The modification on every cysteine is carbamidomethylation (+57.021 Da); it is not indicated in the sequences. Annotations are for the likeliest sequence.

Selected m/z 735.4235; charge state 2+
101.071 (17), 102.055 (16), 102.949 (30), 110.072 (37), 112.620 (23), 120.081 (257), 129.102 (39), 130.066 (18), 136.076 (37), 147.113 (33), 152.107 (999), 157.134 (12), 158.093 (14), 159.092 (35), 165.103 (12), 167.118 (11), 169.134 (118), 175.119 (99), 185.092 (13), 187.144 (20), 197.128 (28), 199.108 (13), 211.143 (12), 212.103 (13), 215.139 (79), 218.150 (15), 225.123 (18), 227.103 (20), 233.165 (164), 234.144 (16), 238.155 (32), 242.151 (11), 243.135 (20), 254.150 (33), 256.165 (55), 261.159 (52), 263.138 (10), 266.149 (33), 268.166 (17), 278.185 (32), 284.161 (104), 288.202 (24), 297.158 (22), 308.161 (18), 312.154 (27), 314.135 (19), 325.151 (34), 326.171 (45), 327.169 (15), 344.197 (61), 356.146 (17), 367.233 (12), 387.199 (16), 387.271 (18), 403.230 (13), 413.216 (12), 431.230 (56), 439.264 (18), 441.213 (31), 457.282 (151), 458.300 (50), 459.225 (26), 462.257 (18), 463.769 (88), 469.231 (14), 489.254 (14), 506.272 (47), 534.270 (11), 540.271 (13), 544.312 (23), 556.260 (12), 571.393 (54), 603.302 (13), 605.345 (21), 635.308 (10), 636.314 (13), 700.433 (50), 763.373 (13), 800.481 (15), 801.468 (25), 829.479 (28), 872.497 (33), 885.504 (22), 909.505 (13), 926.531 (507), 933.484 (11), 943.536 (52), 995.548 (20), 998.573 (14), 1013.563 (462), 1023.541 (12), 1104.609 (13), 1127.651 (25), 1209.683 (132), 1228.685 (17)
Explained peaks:
175.119 → y1
288.202 → y2
387.271 → y3
571.393 → y5
700.433 → y6
829.479 → y7
926.531 → y8
463.769 → y8²⁺
1013.563 → y9
1209.683 → y10
605.345 → y10²⁺
261.159 → b2
457.282 → b3
544.312 → b4
158.093 → y1-NH3
909.505 → y8-NH3
995.548 → y9-H2O
233.165 → a2
185.092 → SP internal
199.108 → PE-CO internal
215.139 → EI-CO internal
225.123 → EI-H2O internal
227.103 → PE internal
243.135 → EI internal
256.165 → K[+68.0262]S-CO internal
266.149 → K[+68.0262]S-H2O internal
284.161 → K[+68.0262]S internal
314.135 → SPE internal
344.197 → FK[+68.0262] internal
356.146 → PEE internal
413.216 → FK[+68.0262]S-H2O internal
431.230 → FK[+68.0262]S internal
469.231 → PEEI internal
102.055 → immonium E
120.081 → immonium F
Call: LFK[+68.0262]SPEEIAVLR
Reliability: 99%
Competing matches: none found
PTMs: crotonylation on K3
Precursor error: +2.4 ppm
Matched intensity: 53%
Cleavages seen: 9 of 11
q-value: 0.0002
Neutral mass: 1468.832 Da
Residues whose order the peaks leave open: L1-F2, I8-A9

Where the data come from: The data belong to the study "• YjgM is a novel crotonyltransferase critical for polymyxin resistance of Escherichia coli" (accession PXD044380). Organism of origin: Escherichia coli. Sample conditions: material: whole-cell protein; genotype: wild type; extract: crotonyl-lysine peptide enrichment. Digested with trypsin. The spectra come from Q Exactive, and fragmentation was by HCD.